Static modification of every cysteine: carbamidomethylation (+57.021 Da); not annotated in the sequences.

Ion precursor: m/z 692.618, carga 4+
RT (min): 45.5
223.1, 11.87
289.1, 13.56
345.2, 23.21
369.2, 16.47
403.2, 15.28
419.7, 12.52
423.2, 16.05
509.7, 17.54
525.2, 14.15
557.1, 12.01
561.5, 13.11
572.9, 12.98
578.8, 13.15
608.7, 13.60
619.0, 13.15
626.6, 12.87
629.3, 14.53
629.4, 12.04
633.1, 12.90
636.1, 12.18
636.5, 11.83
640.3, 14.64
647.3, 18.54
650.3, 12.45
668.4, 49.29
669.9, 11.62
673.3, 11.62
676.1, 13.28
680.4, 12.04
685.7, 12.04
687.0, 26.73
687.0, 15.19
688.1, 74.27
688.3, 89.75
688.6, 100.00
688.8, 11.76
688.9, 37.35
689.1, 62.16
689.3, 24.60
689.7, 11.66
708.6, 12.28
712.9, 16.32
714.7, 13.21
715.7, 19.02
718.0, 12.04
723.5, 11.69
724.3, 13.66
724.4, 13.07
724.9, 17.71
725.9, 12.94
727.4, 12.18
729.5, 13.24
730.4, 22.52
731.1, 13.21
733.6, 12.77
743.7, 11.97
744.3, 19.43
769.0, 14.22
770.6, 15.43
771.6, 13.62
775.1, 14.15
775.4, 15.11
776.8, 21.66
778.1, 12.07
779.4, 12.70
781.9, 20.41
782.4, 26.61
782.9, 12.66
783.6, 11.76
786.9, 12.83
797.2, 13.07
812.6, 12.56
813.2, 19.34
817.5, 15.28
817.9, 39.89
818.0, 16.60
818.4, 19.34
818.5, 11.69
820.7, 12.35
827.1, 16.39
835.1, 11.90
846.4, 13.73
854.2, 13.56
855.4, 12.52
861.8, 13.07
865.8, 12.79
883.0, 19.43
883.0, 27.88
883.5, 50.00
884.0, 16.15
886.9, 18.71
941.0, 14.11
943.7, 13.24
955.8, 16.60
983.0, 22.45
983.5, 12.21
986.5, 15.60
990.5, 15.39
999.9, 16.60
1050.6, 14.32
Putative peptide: QCSEKVASLMADIGVKFKYGPLPTK (99%)
Share of listed intensity explained: 19% | Bond coverage: 10 of 24 | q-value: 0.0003 | Protein: thioredoxin-disulfide reductase (NADPH) (ntr2, W8VZ54) | Precursor neutral mass: 2766.443 Da | Residues whose order the peaks leave open: Q1-C2, S3-A7, S8-L9, G14-K16, F17-K18, Y19-L22, P23-K25
Peak assignments: b2 (289.1), y3 (345.2), y12++ (668.4), p-H2O++++ (688.3), y13++ (724.4), y7 (775.4), y14++ (781.9), y15++ (817.9), y16++ (883.5), y18++ (983.0), y9 (1050.6)

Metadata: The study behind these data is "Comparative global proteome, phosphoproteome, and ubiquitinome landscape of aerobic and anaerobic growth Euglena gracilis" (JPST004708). The biological source of the sample is Euglena gracilis. The sample: strain: NIES-48; material: cells; treatment: aerobic; medium: nitrogen-free modified Cramer-Myers medium pH 3.5; extract: K-epsilon-GG ubiquitin remnant peptide enrichment; method: timsTOF HT, 60 min gradient, DDA. Proteins were subjected to digestion with trypsin. MS2 resolution: low (0.5 m/z tolerance).